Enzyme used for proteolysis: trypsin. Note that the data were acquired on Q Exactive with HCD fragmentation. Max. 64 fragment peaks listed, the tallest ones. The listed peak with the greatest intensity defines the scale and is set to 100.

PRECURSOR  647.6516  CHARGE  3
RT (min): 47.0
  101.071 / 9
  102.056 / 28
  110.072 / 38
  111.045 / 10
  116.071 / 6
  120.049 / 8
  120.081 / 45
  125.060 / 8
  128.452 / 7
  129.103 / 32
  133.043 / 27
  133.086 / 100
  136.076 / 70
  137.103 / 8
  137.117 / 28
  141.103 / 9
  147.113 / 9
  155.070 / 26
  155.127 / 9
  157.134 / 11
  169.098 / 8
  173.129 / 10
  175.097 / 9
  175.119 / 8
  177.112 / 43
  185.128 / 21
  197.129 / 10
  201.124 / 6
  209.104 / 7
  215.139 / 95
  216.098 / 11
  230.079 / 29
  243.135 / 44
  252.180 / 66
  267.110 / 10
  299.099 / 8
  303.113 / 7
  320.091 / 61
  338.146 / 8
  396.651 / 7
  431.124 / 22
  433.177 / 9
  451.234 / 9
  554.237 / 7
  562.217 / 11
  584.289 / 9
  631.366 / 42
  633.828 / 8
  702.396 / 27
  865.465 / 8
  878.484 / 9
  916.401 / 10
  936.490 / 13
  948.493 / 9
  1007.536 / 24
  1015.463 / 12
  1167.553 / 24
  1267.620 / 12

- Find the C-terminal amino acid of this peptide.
  Lysine, symbol K.

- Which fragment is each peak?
  155.127: y1 +K[+8.0142] | 252.180: y2 +P | 631.366: y5 +HEL | 702.396: y6 +A | 865.465: y7 +Y | 936.490: y8 +A | 1007.536: y9 +A | 1167.553: y10 +C[+57.0215] | 584.289: y10++ | 633.828: y11++ +V | 243.135: b2 +IE | 562.217: b5 +GDM[+15.9949] | 137.117: y1-H2O | 916.401: b8-H2O | 215.139: a2 | 209.104: int. AH | 267.110: int. HE | 303.113: int. C[+57.0215]AA | 320.091: int. GDM[+15.9949] | 338.146: int. AHE | 433.177: int. GDM[+15.9949]I | 102.056: imm(E) | 110.072: imm(H) | 133.043: imm(C(cam)) | 136.076: imm(Y)

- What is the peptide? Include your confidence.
  1. IEGDM[+15.9949]IVC[+57.0215]AAYAHELPK[+8.0142], probability 99%

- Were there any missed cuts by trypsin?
  None present.